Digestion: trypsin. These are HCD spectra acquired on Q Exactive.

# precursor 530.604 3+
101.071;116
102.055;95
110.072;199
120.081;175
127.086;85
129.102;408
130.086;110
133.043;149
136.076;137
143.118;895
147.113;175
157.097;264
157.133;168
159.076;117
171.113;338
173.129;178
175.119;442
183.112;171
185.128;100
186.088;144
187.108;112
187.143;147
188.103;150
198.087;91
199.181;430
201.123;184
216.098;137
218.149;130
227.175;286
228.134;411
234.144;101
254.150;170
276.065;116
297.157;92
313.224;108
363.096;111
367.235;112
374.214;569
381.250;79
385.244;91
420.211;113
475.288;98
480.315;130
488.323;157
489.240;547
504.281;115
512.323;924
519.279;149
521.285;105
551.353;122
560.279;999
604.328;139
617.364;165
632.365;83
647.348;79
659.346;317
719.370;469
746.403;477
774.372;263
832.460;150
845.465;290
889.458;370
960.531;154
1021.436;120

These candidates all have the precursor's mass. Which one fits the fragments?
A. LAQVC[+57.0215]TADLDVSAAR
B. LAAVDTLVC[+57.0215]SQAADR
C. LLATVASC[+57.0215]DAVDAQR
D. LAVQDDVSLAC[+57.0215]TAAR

C
b and y ion matches: 2 for A, 3 for B, 7 for C and 2 for D.

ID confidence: 98%
Fragment matches:
ion	m/z
immonium Q	101.071
immonium C(cam)	133.043
y1	175.119
a2	199.181
b2	227.175
int(SC[+57.0215]D)	363.096
y3	374.214
b4-H2O	381.250
int(LATV)	385.244
b5-H2O	480.315
y4	489.240
b6-H2O	551.353
y6	659.346
y7	774.372
y9	1021.436